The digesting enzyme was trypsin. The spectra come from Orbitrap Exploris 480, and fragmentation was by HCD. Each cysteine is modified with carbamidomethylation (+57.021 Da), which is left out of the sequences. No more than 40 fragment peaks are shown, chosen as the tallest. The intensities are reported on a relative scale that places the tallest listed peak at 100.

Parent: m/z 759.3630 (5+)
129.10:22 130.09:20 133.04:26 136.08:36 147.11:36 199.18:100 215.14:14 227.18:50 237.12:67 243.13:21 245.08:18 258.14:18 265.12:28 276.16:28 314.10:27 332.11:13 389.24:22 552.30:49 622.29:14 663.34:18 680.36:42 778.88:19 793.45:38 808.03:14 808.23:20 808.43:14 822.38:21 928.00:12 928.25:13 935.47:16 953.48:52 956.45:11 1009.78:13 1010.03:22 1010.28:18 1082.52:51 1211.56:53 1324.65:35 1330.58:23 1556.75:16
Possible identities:
  LITGCYNILANHADPNSGLDESILEECLQYLEK	0.90
Modified residues: only the fixed ones
Molecular formula: C164H258N42O57S2
Mass error: -6.2 ppm
Matched intensity: 77%
Bond coverage: 15 of 32
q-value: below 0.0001
Observed mass: 3791.779 Da
Peak labels:
- 129.10: y1-H2O
- 130.09: y1-NH3
- 133.04: imm. C(cam)
- 136.08: imm. Y
- 147.11: y1
- 199.18: a2
- 215.14: internal-IT
- 227.18: b2
- 243.13: internal-LE
- 245.08: internal-DE
- 258.14: y2-H2O
- 276.16: y2
- 314.10: internal-DES-H2O
- 332.11: internal-DES
- 389.24: y3
- 552.30: y4
- 663.34: y5-NH3
- 680.36: y5
- 778.88: b14²⁺
- 793.45: y6
- 822.38: b7
- 935.47: b8
- 953.48: y7
- 956.45: b18²⁺
- 1082.52: y8
- 1211.56: y9
- 1324.65: y10
- 1556.75: b14